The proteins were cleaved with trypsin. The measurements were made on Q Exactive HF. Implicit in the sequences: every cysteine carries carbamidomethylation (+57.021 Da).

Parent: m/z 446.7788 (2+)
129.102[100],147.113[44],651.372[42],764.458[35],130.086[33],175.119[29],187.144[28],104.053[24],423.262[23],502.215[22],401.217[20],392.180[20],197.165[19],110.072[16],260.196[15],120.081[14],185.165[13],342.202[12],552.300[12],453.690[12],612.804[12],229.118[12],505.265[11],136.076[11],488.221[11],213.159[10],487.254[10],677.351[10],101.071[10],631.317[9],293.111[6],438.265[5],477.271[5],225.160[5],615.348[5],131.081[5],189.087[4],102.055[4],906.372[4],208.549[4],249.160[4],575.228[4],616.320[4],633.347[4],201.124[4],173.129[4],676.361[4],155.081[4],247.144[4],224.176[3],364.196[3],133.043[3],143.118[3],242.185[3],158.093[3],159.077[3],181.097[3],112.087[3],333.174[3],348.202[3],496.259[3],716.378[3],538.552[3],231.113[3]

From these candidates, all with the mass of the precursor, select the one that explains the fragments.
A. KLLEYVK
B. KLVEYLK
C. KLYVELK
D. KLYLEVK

KLVEYLK, candidate B.

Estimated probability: 99%
Peak identities: imm(E) = 102.055, y1-H2O = 129.102, y1-NH3 = 130.086, imm(Y) = 136.076, y1 = 147.113, b2-H2O = 224.176, b2-NH3 = 225.160, b2 = 242.185, y2 = 260.196, internal LVE = 342.202, internal VEY = 392.180, y3 = 423.262, parent-NH3^2 = 438.265, internal LVEY = 505.265, y4 = 552.300, b5-H2O = 615.348, y5 = 651.372, y6 = 764.458